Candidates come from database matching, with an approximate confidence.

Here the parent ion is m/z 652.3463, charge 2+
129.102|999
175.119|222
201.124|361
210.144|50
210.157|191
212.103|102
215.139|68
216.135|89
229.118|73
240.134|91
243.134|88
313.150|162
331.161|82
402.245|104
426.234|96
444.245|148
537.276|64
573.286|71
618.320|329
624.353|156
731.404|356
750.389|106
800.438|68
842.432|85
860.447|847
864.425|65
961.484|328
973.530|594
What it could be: {"SKVEELSNELR": "95%"}
PTMs: none
Formula: C54H94N16O21
Calculated monoisotopic mass: 1302.6779 Da
Mass error: +0.1 ppm
Matched intensity: 37%
Cleavages seen: 5 of 10
Taxon: Caenorhabditis elegans
Precursor neutral mass: 1302.678 Da
Residues the ladder does not order: S1-K2, V3-E4, S7-L10
Labelled peaks:
129.102|999 = unknown
175.119|222 = y1
201.124|361 = unknown
210.144|50 = unknown
210.157|191 = unknown
212.103|102 = unknown
215.139|68 = unknown
216.135|89 = b2
229.118|73 = unknown
240.134|91 = unknown
243.134|88 = unknown
313.150|162 = unknown
331.161|82 = unknown
402.245|104 = unknown
426.234|96 = b4-H2O
444.245|148 = b4
537.276|64 = unknown
573.286|71 = b5
618.320|329 = y5
624.353|156 = unknown
731.404|356 = y6
750.389|106 = unknown
800.438|68 = unknown
842.432|85 = y7-H2O
860.447|847 = y7
864.425|65 = unknown
961.484|328 = unknown
973.530|594 = unknown

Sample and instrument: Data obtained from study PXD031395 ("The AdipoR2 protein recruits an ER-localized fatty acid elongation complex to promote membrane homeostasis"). The study covers Caenorhabditis elegans and Homo sapiens. Sample conditions: material: whole worms; extract: anti-HA immunoprecipitate; method: Q Exactive HF, HCD. Cleavage enzyme: trypsin. Peptides were fragmented with HCD.